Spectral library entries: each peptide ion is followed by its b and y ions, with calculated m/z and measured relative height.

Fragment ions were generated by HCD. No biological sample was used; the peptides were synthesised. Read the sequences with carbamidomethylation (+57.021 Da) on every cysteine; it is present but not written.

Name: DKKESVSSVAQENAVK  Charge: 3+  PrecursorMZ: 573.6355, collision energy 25
147.11 12 y1
159.11 9 y3^2
244.13 4 b2
246.18 5 y2
317.22 2 y3
344.19 6 b6^2
344.68 9 y6^2
380.20 23 y7^2
387.70 7 b7^2
429.74 10 y8^2
431.26 4 y4
473.25 5 y9^2
480.75 40 b9^2
501.27 4 b4
516.27 26 b10^2
516.77 16 y10^2
560.30 28 y5
566.30 2 y11^2
580.30 12 b11^2
588.30 4 b5
644.82 6 b12^2
687.37 12 b6
688.36 56 y6
701.84 2 b13^2
737.36 5 b14^2
738.39 5 y14^2
759.40 100 y7
774.40 9 b7
786.90 7 b15^2
858.47 10 y8
861.43 12 b8
945.50 7 y9
960.50 9 b9
1031.54 2 b10
1032.53 6 y10

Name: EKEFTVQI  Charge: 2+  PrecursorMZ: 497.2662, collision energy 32
132.10 100 y1
258.14 29 b2
260.16 47 y2
318.16 3 b5^2
359.23 3 y3
367.69 3 b6^2
387.19 26 b3
534.26 27 b4
635.30 32 b5
734.37 37 b6
862.43 12 b7
864.48 1 y7

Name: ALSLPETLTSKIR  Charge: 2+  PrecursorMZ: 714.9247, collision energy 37
175.12 7 y1
185.13 26 b2
272.16 33 b3
288.20 2 y2
409.76 2 y7^2
416.30 1 y3
474.28 1 y8^2
503.33 5 y4
522.81 22 y9^2
579.35 2 y10^2
604.38 12 y5
717.46 8 y6
818.51 21 y7
947.55 11 y8
1044.60 100 y9
1157.69 3 y10
1244.72 12 y11

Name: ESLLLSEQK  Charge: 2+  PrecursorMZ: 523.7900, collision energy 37
147.11 12 y1
217.08 36 b2
275.17 42 y2
330.17 19 b3
404.21 12 y3
443.25 5 b4
491.25 100 y4
604.33 93 y5
717.41 43 y6
830.50 10 y7
917.53 3 y8

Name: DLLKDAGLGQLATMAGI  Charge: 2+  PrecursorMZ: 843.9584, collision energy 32
132.10 41 y1
189.12 56 y2
229.12 77 b2
260.16 60 y3
342.20 32 b3
391.20 32 y4
413.74 4 b8^2
442.25 15 b9^2
470.30 3 b4
492.25 19 y5
506.28 93 b10^2
562.82 79 b11^2
585.32 29 b5
598.34 47 b12^2
648.86 50 b13^2
656.36 45 b6
676.37 5 y7
713.38 22 b7
714.38 10 b14^2
749.90 4 b15^2
826.47 50 b8
883.49 19 b9
1011.55 100 b10
1124.63 23 b11
1195.67 15 b12
1296.72 10 b13
1345.71 4 y14
1427.76 2 b14

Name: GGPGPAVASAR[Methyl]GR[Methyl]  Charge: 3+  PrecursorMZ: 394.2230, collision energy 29
115.05 2 b2
189.13 1 y1
212.10 3 b3
269.12 6 b4
323.19 5 y6^2
372.73 11 y7^2
408.25 17 y8^2
456.77 79 y9^2
485.28 100 y10^2
533.81 11 y11^2
574.34 1 y5
645.38 2 y6

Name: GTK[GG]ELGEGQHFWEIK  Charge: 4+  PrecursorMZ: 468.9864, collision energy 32
147.11 55 y1
159.08 28 b2
260.20 62 y2
265.63 3 b4^2
322.17 1 b5^2
389.24 10 y3
401.21 16 b3
430.23 19 y6^2
522.77 41 y8^2
530.26 29 b4
572.29 3 y13^3
575.32 29 y4
587.29 16 y9^2
615.80 100 y10^2
643.34 4 b5
672.34 18 y11^2
722.39 29 y5
736.86 4 y12^2
859.45 26 y6
1044.53 7 y8
1230.59 2 y10

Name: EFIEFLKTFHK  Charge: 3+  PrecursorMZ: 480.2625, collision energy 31
147.11 20 y1
277.12 16 b2
284.17 16 y2
330.70 8 y5^2
387.24 12 y6^2
390.20 16 b3
431.24 11 y3
460.77 61 y7^2
525.29 100 y8^2
532.29 36 y4
581.83 75 y9^2
655.37 6 y10^2
660.38 36 y5
773.47 25 y6
920.54 23 y7
1049.58 7 y8

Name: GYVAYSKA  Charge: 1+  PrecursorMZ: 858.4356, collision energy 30
218.15 29 y2
221.09 28 b2
305.18 38 y3
320.16 100 b3
391.20 71 b4
468.25 35 y4
539.28 32 y5
554.26 15 b5
638.35 8 y6
641.29 11 b6
769.39 4 b7

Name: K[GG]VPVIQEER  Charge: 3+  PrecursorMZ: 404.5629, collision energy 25
175.12 10 y1
220.14 8 b3^2
281.14 5 y4^2
304.16 20 y2
337.68 10 y5^2
342.21 34 b2
433.20 51 y3
435.74 28 y7^2
439.27 13 b3
538.33 82 b4
561.26 100 y4
651.42 13 b5
674.35 51 y5
773.42 8 y6
870.47 5 y7

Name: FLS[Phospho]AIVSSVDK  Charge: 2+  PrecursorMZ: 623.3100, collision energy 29
147.11 17 y1
261.16 47 b2
262.14 15 y2
374.22 15 y7^2
428.16 12 b3
448.24 20 y4
535.27 56 y5
634.34 100 y6
747.42 40 y7
818.46 32 y8
985.46 71 y9

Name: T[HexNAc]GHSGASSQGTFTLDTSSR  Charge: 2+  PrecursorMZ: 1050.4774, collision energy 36
175.12 8 y1
450.23 100 y4
565.26 11 y5
678.34 26 y6
779.39 7 y7
869.90 34 y17^2
926.46 8 y8
1027.51 10 y9
1084.53 38 y10
1212.59 7 y11
1299.62 22 y12
1386.65 28 y13
1514.71 31 y15
1601.74 32 y16

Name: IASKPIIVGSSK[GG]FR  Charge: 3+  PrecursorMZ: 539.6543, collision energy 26
175.12 3 y1
185.13 11 b2
282.67 1 y3^2
305.70 2 b6^2
322.19 10 y2
326.18 5 y4^2
362.24 9 b7^2
369.70 9 y5^2
398.21 12 y6^2
400.26 2 b4
411.78 5 b8^2
440.29 3 b9^2
447.74 21 y7^2
504.29 2 y8^2
564.33 10 y3
609.35 9 y10^2
610.39 32 b6
648.39 2 b12^2
651.36 19 y4
673.40 2 y11^2
716.92 24 y12^2
723.48 62 b7
738.39 25 y5
752.44 31 y13^2
795.41 100 y6
822.54 10 b8
879.57 5 b9
894.48 31 y7
1007.56 2 y8
1217.70 5 y10